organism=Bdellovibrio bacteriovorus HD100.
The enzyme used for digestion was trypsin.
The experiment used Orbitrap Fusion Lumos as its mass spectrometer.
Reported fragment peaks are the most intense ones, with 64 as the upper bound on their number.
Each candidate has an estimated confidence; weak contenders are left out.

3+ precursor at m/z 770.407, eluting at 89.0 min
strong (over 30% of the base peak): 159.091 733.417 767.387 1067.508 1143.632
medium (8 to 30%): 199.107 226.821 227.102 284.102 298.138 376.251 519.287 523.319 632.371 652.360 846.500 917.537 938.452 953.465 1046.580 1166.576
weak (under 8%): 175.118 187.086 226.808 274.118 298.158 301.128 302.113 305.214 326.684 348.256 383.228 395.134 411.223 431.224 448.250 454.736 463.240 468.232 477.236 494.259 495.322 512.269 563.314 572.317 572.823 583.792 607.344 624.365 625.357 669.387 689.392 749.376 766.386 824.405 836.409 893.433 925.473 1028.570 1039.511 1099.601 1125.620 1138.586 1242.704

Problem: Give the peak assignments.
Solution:
159.091,immonium W
175.118,y(1)
199.107,int(PE-28)
227.102,int(PE)
274.118,int(DW-28)
298.138,int(PEA)
301.128,int(WN)
302.113,int(DW)
305.214,tag ion
348.256,a(1)
376.251,b(1)
411.223,int(PEAL)
431.224,y(4)-17
448.250,y(4)
495.322,a(2)
512.269,int(PEALT)
519.287,y(5)
523.319,b(2)
563.314,y(11)-18^2
572.317,y(11)^2
572.823,y(11)^2 isotope
624.365,a(3)
625.357,int(PEALTI)
632.371,y(6)
652.360,b(3)
733.417,y(7)
749.376,b(4)-18
767.387,b(4)
846.500,y(8)
917.537,y(9)
925.473,a(5)
953.465,b(5)
1028.570,y(10)-18
1039.511,a(6)
1046.580,y(10)
1067.508,b(6)
1125.620,y(11)-18
1138.586,a(7)
1143.632,y(11)
1166.576,b(7)
1242.704,y(12)

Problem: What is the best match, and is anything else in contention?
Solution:
* [TMTpro]-AFEDWNVPEALTIATTAR - 0.99

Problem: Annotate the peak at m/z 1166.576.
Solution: The signal at m/z 1166.576 corresponds to b(7), namely the first 7 residues (AFEDWNV), charge 1+.

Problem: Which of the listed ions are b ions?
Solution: b1, b2, b3, b4, b5, b6 and b7.

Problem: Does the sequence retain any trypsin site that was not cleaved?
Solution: None were missed.